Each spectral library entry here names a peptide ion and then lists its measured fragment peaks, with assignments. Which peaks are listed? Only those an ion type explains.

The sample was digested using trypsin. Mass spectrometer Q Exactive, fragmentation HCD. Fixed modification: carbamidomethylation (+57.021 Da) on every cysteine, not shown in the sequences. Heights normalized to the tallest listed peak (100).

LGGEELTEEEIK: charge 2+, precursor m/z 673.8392
115.050 13 internal GG
129.102 86 y1-H2O+
130.086 30 y1-NH3+
143.117 26 a2+
147.113 42 y1+
159.077 20 internal GE-CO
171.112 60 b2+
187.071 47 internal GE
203.101 12 internal TE-CO
213.086 11 internal TE-H2O
228.133 43 b3+
231.097 15 internal TE
241.081 14 internal EE-H2O
243.133 10 internal EL
244.093 38 internal GGE
259.092 27 internal EE
260.197 34 y2+
316.113 21 internal GEE
329.180 19 a4+
339.165 10 b4-H2O+
357.177 19 b4+
360.139 11 internal TEE
371.227 14 y3-H2O+
372.174 10 internal EEL
373.134 22 internal GGEE
388.133 10 internal EEE
389.238 12 y3+
458.220 10 a5+
486.217 11 b5+
489.183 20 internal TEEE
500.268 8 y4-H2O+
518.281 38 y4+
647.323 30 y5+
748.371 100 y6+
861.454 67 y7+
990.496 51 y8+
1119.536 9 y9+
1176.562 25 y10+
1233.584 55 y11+
Reliability: 0.99

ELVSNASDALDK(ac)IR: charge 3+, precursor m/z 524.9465
126.091 17 K(ac)-NH3 immonium
157.133 28 internal AL-CO
158.091 6 y1-NH3+
159.076 5 internal AS
175.119 29 y1+
185.129 14 internal AL
187.070 4 internal DA
201.123 5 internal LD-CO
202.082 13 internal SN
203.066 5 internal SD
215.138 25 a2+
225.122 7 b2-H2O+
229.117 4 internal LD
243.133 17 b2+
256.092 5 internal ASD-H2O
271.175 5 y2-NH3+
273.119 9 internal SNA
274.104 5 internal ASD
286.139 8 internal DK(ac)
288.202 18 y2+
301.147 4 internal VSN
324.190 11 b3-H2O+
342.202 4 b3+
372.188 4 internal VSNA
399.225 5 internal LDK(ac)
411.220 5 b4-H2O+
458.307 32 y3+
543.277 4 b5+
573.334 100 y4+
596.301 13 b6-H2O+
614.312 4 b6+
686.419 41 y5+
757.455 23 y6+
872.480 21 y7+
959.510 10 y8+
Reliability: 0.90

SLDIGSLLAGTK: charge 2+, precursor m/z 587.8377
129.102 5 y1-H2O+
130.086 3 y1-NH3+
147.113 6 y1+
173.128 100 a2+
201.123 57 b2+
229.117 8 internal LD
248.160 4 y2+
258.144 4 internal IGS
305.181 12 y3+
316.150 35 b3+
376.216 15 y4+
489.302 5 y5+
689.418 8 y7+
728.429 5 y8-H2O+
746.440 45 y8+
974.552 22 y10+
Reliability: 0.99

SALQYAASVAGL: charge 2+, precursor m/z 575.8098
129.066 17 internal AG
131.081 8 a2+
132.102 85 y1+
136.076 10 Y immonium
159.076 16 b2+
159.113 8 internal SV-CO
171.112 13 y2-H2O+
187.107 11 internal SV
189.123 100 y2+
235.108 5 internal YA
240.135 11 internal ASV-H2O
242.149 27 y3-H2O+
258.144 15 internal ASV
260.160 28 y3+
272.160 16 b3+
292.128 7 internal QY
306.145 5 internal YAA
313.186 5 internal ALQ
315.165 4 internal SVAG
329.181 8 internal AASV
363.164 6 internal QYA
382.208 6 b4-H2O+
400.215 9 b4+
434.203 4 internal QYAA
545.270 7 b5-H2O+
563.282 9 b5+
616.305 6 b6-H2O+
634.322 11 b6+
687.340 5 b7-H2O+
705.354 7 b7+
774.378 13 b8-H2O+
792.380 8 b8+
Reliability: 0.99